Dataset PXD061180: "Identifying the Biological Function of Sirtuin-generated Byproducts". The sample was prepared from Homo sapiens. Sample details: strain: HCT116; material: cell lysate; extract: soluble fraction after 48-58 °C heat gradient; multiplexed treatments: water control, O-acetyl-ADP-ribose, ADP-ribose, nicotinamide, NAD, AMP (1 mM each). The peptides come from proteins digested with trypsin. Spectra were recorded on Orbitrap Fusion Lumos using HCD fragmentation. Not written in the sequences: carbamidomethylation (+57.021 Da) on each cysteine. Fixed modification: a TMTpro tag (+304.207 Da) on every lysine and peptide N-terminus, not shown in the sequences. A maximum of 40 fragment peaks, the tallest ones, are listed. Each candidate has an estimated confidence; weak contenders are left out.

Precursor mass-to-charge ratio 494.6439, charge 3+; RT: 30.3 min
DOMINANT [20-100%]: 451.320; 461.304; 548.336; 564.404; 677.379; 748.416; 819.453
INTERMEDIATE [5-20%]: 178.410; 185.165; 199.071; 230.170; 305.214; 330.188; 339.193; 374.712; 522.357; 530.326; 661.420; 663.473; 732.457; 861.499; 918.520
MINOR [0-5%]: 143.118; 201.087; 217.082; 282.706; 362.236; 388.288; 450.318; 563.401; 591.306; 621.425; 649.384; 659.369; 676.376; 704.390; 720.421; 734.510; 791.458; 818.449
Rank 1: GVSEAAVLK
Confidence in the match: 99%
Precursor error: -0.8 ppm
Share of listed intensity explained: 78%
Backbone bonds with an ion: 8 of 8
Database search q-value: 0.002
Source protein: SR-related and CTD-associated factor 4 (SCAF4, O95104)
Protein positions: 1112-1120
Species: Homo sapiens
Observed mass: 1480.910 Da
Order not shown by the fragments: none
Assignments: 199.071 is int SE-18, 201.087 is int EA, 217.082 is int SE, 282.706 is y2^2+, 305.214 is tag ion, 362.236 is b1, 451.320 is y1, 461.304 is b2, 530.326 is b3-18, 548.336 is b3, 564.404 is y2, 649.384 is a4, 659.369 is b4-18, 663.473 is y3, 677.379 is b4, 720.421 is a5, 734.510 is y4, 748.416 is b5, 791.458 is a6, 819.453 is b6, 918.520 is b7